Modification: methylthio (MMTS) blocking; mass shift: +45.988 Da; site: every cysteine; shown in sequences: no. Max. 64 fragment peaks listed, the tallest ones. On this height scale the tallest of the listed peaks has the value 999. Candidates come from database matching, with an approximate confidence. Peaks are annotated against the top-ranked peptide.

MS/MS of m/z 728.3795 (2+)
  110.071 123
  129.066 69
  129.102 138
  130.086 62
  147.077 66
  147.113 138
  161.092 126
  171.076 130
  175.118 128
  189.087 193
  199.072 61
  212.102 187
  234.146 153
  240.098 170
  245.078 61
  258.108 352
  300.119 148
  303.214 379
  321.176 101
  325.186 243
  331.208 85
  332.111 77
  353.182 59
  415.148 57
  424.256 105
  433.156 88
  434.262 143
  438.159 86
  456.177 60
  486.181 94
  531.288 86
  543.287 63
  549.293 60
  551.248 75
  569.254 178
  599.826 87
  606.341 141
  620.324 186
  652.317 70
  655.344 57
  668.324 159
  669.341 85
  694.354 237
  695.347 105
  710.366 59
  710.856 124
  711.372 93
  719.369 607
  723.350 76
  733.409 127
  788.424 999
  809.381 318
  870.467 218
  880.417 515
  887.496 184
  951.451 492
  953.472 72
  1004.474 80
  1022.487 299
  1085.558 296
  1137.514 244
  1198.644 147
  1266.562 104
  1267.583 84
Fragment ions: 147.11 -> y1 | 234.15 -> y2 | 321.18 -> y3 | 434.26 -> y4 | 549.29 -> y5 | 620.32 -> y6 | 733.41 -> y7 | 870.47 -> y8 | 1085.56 -> y10 | 543.29 -> y10^2 | 1198.64 -> y11 | 599.83 -> y11^2 | 258.11 -> b2 | 1022.49 -> b9 | 129.10 -> y1-18 | 130.09 -> y1-17 | 655.34 -> y12-17^2 | 240.10 -> b2-18 | 353.18 -> b3-18 | 569.25 -> b5-17 | 1004.47 -> b9-18 | 719.37 -> prec-18^2 | 110.07 -> immonium H
Plausible peptides: {"EQISQHIADLSSK": "99%"}
Modifications: none
Share of listed intensity explained: 36%
Bond coverage: 10 of 12
Observed mass: 1454.744 Da
Residues the ladder does not order: E1-Q2, S4-Q5
Probably co-isolated: TSEDAAADYAEGVR, 2+, precursor 727.83. Ions: 175.12 -> y1 | 189.09 -> b2 | 331.21 -> y3 | 433.16 -> b4 | 531.29 -> y5 | 694.35 -> y6 | 809.38 -> y7 | 880.42 -> y8 | 951.45 -> y9 | 1137.51 -> y11 | 1266.56 -> y12

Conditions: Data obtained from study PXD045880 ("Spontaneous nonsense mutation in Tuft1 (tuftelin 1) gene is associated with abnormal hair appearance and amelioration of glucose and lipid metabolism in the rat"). This one is from Rattus norvegicus. enzyme=trypsin. Instrument: Orbitrap Exploris 480, HCD.